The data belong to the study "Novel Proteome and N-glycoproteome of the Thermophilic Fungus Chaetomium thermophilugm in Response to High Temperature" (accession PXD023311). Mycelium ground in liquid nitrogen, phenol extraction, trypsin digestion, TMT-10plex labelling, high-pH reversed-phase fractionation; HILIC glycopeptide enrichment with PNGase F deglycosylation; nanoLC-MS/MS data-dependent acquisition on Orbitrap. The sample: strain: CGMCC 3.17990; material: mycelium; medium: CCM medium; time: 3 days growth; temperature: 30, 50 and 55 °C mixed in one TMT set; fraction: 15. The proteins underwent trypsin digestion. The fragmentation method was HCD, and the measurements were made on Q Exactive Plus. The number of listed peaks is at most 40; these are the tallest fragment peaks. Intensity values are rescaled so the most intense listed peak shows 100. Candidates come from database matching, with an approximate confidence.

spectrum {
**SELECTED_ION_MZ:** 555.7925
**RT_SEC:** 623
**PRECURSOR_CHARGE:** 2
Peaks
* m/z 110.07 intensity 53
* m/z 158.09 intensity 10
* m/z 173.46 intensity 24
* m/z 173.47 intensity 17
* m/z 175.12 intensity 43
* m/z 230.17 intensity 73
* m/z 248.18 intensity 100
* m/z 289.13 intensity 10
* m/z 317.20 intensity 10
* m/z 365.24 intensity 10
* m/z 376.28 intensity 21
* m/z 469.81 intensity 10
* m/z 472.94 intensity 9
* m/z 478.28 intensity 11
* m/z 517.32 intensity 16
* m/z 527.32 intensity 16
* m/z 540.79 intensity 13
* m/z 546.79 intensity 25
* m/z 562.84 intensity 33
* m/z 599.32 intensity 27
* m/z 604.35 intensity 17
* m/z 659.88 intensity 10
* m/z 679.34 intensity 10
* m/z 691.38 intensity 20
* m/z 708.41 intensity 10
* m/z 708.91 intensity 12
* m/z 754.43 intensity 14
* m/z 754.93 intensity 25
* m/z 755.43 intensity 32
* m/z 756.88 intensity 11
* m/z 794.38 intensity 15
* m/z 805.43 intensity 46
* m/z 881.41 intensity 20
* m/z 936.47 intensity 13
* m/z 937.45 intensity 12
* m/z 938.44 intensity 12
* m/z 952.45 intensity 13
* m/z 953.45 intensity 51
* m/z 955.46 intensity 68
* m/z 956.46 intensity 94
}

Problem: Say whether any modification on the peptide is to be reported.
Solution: Yes, the following: a TMT 6/10/11-plex tag on the N-terminus.

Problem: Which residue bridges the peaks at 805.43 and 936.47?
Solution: That is a gap of 131.04, so it matches methionine (M) (residue mass 131.04).

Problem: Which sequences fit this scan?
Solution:
  (+229.16)-SSLSSNMR (prob. 99%)

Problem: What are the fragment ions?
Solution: 158.09 y1-NH3, 175.12 y1, 230.17 intact tag, 289.13 y2-NH3, 317.20 b1, 517.32 b3, 546.79 p-H2O^2+, 604.35 b4, 691.38 b5, 794.38 y7, 805.43 b6, 936.47 b7

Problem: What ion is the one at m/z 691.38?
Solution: Ion: b5. m/z: 691.38. Corresponds to the first 5 residues (SSLSS), charge 1+.